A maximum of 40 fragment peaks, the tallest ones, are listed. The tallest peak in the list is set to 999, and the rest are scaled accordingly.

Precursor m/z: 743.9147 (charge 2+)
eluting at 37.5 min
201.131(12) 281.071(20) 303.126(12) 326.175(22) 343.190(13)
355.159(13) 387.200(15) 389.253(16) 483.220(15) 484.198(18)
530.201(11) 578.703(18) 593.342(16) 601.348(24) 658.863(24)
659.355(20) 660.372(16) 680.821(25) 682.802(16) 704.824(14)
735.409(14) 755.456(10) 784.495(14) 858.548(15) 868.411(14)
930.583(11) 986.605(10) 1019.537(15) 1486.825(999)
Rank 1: VADNTGAKEVLTIR
Assignment confidence: good
Not ruled out: nothing close
Mods: none
Share of listed intensity explained: 80%
Bonds covered: 5 of 13
Protein's organism: Flavobacterium johnsoniae
Neutral mass: 1485.815 Da
Residues whose order the peaks leave open: V1-A2, N4-T5, G6-A7, K8-L11, T12-R14
Matched peaks: 389.253 y3, 483.220 b5-18, 484.198 b5-17, 601.348 y11^2, 658.863 y12^2, 735.409 p-17^2, 858.548 y7, 868.411 b9-18, 986.605 y9, 1486.825 p

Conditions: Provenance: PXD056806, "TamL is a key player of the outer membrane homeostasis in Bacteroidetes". Organism: Flavobacterium johnsoniae. Sample details: medium: CYE medium. The proteins were cleaved with trypsin. Instrument | timsTOF Pro.